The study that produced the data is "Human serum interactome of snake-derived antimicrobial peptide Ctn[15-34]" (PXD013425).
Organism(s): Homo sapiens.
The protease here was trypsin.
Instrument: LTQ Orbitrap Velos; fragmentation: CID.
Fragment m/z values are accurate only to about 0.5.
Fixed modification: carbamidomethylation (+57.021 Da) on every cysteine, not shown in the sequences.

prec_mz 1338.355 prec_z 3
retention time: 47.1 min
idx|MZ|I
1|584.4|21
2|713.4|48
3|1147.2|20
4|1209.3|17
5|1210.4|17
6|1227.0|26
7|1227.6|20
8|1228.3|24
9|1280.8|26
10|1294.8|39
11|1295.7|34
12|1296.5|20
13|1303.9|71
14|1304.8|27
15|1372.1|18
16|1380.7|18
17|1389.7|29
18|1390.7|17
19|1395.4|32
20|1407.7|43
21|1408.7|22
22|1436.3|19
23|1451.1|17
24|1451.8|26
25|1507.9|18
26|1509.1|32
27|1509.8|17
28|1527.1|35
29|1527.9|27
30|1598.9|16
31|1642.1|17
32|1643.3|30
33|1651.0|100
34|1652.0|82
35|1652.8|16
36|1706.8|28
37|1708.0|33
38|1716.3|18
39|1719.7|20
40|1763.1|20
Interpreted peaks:
- y12, 1227.0
- y14 +HY, 1527.1
- y24++, 1303.9
- y30++, 1651.0
- y33+++ +HLE, 1227.6
- b5, 584.4
- b6 +E, 713.4
- b12, 1407.7
- b25++, 1451.1
- y30-H2O++, 1642.1
- y32-H2O++, 1763.1
- b11 or y24-H2O++, 1294.8
- b12-H2O or y13, 1389.7
- b12 M+1, 1408.7
Candidates, best first:
* SFVHLEPMSHELPCGHTQTVQAHYILNGGTLLGLKK (60%)
Precursor neutral mass: 4012.043 Da